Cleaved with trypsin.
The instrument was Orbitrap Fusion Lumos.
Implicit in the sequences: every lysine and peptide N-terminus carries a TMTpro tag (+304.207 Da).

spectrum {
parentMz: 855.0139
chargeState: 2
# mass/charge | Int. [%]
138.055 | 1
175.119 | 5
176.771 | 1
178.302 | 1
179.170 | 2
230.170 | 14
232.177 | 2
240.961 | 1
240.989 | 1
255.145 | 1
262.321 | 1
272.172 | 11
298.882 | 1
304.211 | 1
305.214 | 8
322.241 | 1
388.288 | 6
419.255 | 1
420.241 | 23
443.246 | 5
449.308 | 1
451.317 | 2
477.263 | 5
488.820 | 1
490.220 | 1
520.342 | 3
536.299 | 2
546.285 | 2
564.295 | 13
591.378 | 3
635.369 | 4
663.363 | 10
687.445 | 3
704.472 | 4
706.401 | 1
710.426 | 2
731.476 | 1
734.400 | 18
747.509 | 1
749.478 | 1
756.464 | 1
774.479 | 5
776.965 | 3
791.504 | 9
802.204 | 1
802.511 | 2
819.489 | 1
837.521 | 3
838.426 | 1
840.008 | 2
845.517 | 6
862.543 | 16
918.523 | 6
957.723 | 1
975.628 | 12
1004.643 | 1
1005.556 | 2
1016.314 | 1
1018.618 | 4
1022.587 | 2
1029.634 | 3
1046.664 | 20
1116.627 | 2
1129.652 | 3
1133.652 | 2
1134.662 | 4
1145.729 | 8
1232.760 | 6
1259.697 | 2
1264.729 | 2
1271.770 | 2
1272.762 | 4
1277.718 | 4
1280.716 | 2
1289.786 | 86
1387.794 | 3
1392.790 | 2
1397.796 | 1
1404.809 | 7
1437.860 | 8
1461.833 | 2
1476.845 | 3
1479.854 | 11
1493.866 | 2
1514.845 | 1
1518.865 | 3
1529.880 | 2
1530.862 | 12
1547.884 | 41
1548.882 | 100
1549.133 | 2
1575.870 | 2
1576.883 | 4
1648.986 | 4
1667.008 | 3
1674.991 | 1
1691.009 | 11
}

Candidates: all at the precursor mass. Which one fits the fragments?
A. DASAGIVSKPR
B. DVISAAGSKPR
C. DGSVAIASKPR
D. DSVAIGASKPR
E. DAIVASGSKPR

Answer C: DGSVAIASKPR.

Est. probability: 0.99
Peak identities: y1 175.119; y2 272.172; y3 704.472; y4 791.504; y5 862.543; y6 975.628; y7 1046.664; y8 1145.729; y9 1232.760; y10 1289.786; b1 420.241; b2 477.263; b3 564.295; b4 663.363; b5 734.400; b7 918.523; b8 1005.556; b9 1437.860; y2-NH3 255.145; y3-NH3 687.445; y4-NH3 774.479; y5-NH3 845.517; y7-NH3 1029.634; y10-H2O 1271.770; y10-NH3 1272.762; b3-H2O 546.285; b9-H2O 2+ 710.426; a3 536.299; a4 635.369; a5 706.401; int. SK 520.342; int. ASK 591.378; tag ion 305.214